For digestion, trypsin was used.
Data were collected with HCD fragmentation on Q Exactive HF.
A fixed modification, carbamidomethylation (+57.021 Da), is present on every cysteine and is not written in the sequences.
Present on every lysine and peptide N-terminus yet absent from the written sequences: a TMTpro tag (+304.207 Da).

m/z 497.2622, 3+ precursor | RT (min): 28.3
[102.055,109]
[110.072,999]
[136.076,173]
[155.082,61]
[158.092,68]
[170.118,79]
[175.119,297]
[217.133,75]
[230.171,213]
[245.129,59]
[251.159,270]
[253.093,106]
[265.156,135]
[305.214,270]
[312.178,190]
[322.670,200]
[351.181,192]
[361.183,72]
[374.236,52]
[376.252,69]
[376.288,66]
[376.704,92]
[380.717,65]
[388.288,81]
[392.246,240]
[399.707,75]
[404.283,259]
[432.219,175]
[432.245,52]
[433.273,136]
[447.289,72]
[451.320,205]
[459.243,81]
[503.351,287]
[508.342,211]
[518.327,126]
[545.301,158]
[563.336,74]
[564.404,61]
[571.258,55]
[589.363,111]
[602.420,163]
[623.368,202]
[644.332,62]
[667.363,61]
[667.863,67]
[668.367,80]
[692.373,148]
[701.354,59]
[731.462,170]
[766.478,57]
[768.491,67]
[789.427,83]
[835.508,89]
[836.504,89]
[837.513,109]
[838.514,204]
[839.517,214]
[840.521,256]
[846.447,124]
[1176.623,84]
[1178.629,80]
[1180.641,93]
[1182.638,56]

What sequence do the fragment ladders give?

The neutral mass calculated from the precursor m/z 497.2622 and charge 3+ is 1488.765 Da.

y ladder, starting at 19.018 for water plus a proton, read from the C-terminus:
y1 175.119: +156.101 = R
y 361.183: +186.064 = maybe W, or A + D, or E + G; order not shown
y 432.219: +71.036 = A
y 545.301: +113.082 = L/I
y 692.373: +147.072 = F
y 789.427: +97.054 = P
y 846.447: +57.020 = G
Final y -> MH+: 643.33 = an unresolved gap

Start at 1.007 (a proton) and follow the b series from the N-terminus:
b1 392.246: +391.239 = S with the terminal +304.21
b3 644.332: +252.086 = maybe D + H; order not shown
b4 701.354: +57.022 = G

Sequence with mass gaps: S[252.086 Da]GPFLA[186.064 Da]R. Any L could be I.

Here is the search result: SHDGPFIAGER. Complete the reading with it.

252.086: HD, 252.086 by calculation
186.064: GE, 186.064 by calculation
Peptide mass: 1488.765 Da (calculated).

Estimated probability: 0.99
Annotation:
102.055: immonium E
110.072: immonium H
158.092: y1-NH3
175.119: y1
265.156: b2 2+
305.214: tag ion
322.670: b3 2+
351.181: b4 2+
361.183: y3
392.246: b1
399.707: b5 2+
432.219: y4
545.301: y5
644.332: b3
692.373: y6
701.354: b4
789.427: y7
846.447: y8